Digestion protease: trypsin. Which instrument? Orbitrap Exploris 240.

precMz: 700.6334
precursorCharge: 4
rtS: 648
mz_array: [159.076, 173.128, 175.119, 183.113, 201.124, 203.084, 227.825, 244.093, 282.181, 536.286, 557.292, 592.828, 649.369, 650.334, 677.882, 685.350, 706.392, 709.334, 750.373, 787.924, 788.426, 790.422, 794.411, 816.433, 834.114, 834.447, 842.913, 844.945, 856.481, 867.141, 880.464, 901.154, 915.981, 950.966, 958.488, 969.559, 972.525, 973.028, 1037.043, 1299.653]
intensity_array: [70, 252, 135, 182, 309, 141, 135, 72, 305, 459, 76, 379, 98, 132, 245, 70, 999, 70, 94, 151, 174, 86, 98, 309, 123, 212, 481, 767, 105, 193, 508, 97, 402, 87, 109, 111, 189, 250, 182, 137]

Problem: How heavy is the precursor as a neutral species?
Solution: 2798.504 Da, where the mass equals 4 times (m/z − 1.00728).

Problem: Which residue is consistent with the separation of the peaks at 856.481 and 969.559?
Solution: For a gap of 113.078, the match is leucine or isoleucine (L/I), with residue mass 113.084.

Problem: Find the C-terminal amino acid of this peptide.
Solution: The residue is arginine (R).

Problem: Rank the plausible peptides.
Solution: VTVLGEKELAAGGYGGLIGVGQGSTRGPR (confident)

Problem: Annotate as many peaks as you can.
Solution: 175.119 [y(1)] | 536.286 [y(11)^2] | 592.828 [y(12)^2] | 649.369 [y(13)^2] | 677.882 [y(14)^2] | 706.392 [y(15)^2] | 787.924 [y(16)^2] | 816.433 [y(17)^2] | 844.945 [y(18)^2] | 880.464 [y(19)^2] | 915.981 [y(20)^2] | 972.525 [y(21)^2] | 1037.043 [y(22)^2] | 834.114 [y(26)^3] | 867.141 [y(27)^3] | 201.124 [b(2)] | 856.481 [b(8)] | 969.559 [b(9)] | 183.113 [b(2)-H2O] | 282.181 [b(3)-H2O] | 173.128 [a(2)] | 788.426 [y(16)^2 13C] | 834.447 [y(26)^3 13C] | 973.028 [y(21)^2 13C]

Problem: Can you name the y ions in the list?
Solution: y1, y11, y12, y13, y14, y15, y16, y17, y18, y19, y20, y21, y22, y26 and y27.